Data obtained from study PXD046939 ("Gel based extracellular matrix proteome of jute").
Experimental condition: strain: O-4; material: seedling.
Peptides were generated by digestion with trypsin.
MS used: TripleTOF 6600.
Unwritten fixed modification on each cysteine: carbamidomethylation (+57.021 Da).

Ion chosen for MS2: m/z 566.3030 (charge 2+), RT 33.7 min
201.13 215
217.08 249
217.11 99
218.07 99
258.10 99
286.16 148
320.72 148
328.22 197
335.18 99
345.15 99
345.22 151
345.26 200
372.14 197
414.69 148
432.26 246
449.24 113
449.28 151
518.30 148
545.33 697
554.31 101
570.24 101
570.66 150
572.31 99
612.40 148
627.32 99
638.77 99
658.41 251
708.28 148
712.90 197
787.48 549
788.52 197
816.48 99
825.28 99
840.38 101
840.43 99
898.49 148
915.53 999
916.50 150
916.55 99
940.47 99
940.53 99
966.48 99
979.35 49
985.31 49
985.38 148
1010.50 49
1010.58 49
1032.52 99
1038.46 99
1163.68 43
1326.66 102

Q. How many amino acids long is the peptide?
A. It contains 10 residues.

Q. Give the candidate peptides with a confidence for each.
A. SEQELLSGIR
Probability: 99%

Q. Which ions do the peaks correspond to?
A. 915.53 = y8 | 545.33 = y5 | 787.48 = y7 | 658.41 = y6 | 217.08 = b2 | 432.26 = y4 | 345.22 = y3 | 320.72 = y6-18^2 | 898.49 = y8-17 | 449.24 = y8-18^2 | 570.24 = b5-17 | 345.15 = b3 | 940.47 = b9-17

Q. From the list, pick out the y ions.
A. y3, y4, y5, y6, y7 and y8.